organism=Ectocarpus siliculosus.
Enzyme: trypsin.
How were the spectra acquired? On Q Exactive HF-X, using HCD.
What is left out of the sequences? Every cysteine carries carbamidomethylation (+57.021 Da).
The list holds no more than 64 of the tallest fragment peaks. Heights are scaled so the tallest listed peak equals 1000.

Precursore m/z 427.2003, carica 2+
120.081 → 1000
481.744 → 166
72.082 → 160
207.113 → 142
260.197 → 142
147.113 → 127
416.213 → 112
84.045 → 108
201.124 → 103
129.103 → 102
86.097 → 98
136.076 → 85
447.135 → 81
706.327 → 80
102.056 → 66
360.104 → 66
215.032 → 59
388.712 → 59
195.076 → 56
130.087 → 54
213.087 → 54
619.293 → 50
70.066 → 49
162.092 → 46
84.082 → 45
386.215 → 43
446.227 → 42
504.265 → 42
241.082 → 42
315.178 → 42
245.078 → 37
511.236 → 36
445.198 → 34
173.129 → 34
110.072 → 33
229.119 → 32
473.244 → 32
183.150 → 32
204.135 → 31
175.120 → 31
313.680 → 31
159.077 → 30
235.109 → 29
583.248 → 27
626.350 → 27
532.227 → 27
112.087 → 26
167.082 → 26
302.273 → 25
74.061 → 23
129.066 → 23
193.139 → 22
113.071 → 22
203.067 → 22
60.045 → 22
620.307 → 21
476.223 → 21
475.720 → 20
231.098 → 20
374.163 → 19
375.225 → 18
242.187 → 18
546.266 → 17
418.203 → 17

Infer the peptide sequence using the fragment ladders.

The precursor at m/z 427.2003 with charge 2+ has a neutral mass of 852.386 Da.

Reading the y ions from the C-terminus, with water plus a proton (19.018) as the start:
y1 147.113: +128.095 = K
y2 260.197: +113.084 = L/I
y3 375.225: +115.028 = D
y4 504.265: +129.040 = E
y5 619.293: +115.028 = D
y6 706.327: +87.034 = S
What is left from the last y ion to MH+: 147.07 = F

FSDEDIK is the matched peptide, and its calculated mass is 852.387 Da. The mass differences alone cannot distinguish L from I.

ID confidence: 98%
Peak identities: y1 147.113; y2 260.197; y3 375.225; y4 504.265; y5 619.293; y6 706.327; b2 235.109; y1-H2O 129.103; y1-NH3 130.087; y2-H2O 242.187; a2 207.113; DI-CO internal 201.124; SD internal 203.067; DI internal 229.119; DE internal 245.078; DED internal 360.104; SDED internal 447.135; immonium S 60.045; immonium E-H2O 84.045; immonium K-NH3 84.082; immonium L/I 86.097; immonium E 102.056; immonium F 120.081